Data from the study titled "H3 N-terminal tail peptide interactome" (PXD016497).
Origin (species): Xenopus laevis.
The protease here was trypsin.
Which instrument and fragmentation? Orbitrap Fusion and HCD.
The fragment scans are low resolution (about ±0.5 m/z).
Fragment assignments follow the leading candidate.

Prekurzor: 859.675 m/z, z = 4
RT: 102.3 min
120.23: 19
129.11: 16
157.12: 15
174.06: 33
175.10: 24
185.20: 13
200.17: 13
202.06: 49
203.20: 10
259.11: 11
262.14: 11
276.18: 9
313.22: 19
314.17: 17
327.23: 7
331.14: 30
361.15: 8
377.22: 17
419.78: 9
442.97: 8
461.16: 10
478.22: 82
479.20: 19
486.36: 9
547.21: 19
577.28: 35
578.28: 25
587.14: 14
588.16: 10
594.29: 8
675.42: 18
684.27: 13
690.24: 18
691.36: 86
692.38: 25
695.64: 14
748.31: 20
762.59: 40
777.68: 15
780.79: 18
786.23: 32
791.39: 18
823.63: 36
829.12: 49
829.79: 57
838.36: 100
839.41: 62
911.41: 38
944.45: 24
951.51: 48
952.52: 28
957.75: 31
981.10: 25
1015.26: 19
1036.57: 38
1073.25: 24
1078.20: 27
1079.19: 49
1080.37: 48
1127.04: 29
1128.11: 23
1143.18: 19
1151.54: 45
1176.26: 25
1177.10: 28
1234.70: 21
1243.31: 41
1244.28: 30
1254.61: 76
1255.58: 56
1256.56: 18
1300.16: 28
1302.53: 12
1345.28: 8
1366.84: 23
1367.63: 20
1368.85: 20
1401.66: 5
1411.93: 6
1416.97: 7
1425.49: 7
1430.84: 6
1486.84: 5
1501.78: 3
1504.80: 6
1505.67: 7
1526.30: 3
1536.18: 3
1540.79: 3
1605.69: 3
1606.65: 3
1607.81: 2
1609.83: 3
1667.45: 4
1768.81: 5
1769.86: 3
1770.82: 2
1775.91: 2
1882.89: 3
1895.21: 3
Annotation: 175.10 is y(1) | 276.18 is y(2) | 377.22 is y(3) | 577.28 is y(5) | 691.36 is y(6) | 838.36 is y(7) | 419.78 is y(7)^2 | 951.51 is y(8) | 1151.54 is y(10) | 1254.61 is y(11) | 1504.80 is y(13) | 1605.69 is y(14) | 1768.81 is y(15) | 1015.26 is y(17)^2 | 1127.04 is y(19)^2 | 911.41 is y(23)^3 | 944.45 is y(24)^3 | 1079.19 is y(27)^3 | 202.06 is b(2) | 331.14 is b(3) | 486.36 is b(8)^2 | 1143.18 is b(19)^2 | 762.59 is b(19)^3 | 786.23 is b(20)^3 | 1243.31 is b(21)^2 | 829.12 is b(21)^3 | 157.12 is y(1)-18 | 259.11 is y(2)-17 | 1486.84 is y(13)-18 | 174.06 is a(2) | 461.16 is b(4)-17 or y(4)-17 | 478.22 is y(4) or b(4) | 684.27 is y(12)^2 or b(17)-18^3 | 692.38 is y(6) isotope | 839.41 is y(7) isotope | 952.52 is y(8) isotope | 1255.58 is y(11) isotope | 1606.65 is y(14) isotope | 1769.86 is y(15) isotope
Best match: NSEFQVHEIVSHFLYTHLCAEIFNVTTTR
Conf.: 0.99
Other candidates: n/a
Explained intensity: 56%
Protein: Arachidonate lipoxygenase 3 (XELAEV_18016554mg, A0A974HX75)
Observed mass: 3434.671 Da